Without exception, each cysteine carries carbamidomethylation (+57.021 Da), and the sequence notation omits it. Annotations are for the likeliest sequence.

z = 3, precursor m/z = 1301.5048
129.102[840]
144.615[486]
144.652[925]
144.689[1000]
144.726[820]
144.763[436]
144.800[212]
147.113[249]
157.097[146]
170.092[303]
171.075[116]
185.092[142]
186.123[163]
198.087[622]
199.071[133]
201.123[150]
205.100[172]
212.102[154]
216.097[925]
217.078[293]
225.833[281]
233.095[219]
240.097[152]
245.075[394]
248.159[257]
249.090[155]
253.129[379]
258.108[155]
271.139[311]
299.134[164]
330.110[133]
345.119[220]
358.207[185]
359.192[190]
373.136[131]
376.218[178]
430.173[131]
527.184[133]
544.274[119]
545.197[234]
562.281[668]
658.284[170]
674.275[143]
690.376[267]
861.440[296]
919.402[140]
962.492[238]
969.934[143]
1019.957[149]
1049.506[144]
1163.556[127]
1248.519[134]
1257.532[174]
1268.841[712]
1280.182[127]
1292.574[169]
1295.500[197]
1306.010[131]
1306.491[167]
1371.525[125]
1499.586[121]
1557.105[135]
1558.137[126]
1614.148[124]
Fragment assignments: {"y1": 147.113, "y2": 248.159, "y3": 376.218, "y5": 562.281, "y6": 690.376, "y8": 861.440, "y9": 962.492, "y11": 1163.556, "y19++": 1019.957, "y23++": 1306.010, "b3": 216.097, "y1-H2O": 129.102, "y3-H2O": 358.207, "y3-NH3": 359.192, "y5-H2O": 544.274, "b3-H2O": 198.087, "b5-H2O": 430.173, "b6-H2O": 545.197, "b7-H2O": 658.284, "precursor-H3PO4+++": 1268.841, "precursor-CH4SO+++": 1280.182, "precursor-H2O+++": 1295.500, "internal DEQ": 373.136}
Interpretation: GGTMTDLDEQEDES(+79.97)M(+15.99)ETTGKDEDENSTGNKGEQTK
Certainty: 0.75
Precursor neutral mass: 3901.493 Da

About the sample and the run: Derived from Homo sapiens. Structural study of the recombinant 13-subunit human PBAF chromatin remodeling complex bound to an in vitro acetylated nucleosome in the ADP-BeF3 state. Cross-linking mass spectrometry of the PBAF-nucleosome complex supported cryo-EM model building; the three runs are repeat injections of one cross-linked sample. Sample details: strain: Expi293F; material: purified recombinant PBAF complex bound to acetylated nucleosome; treatment: DSS cross-linking with ADP-BeF3. Peptides were generated by digestion with trypsin. Acquisition details: instrument Q Exactive, fragmentation HCD.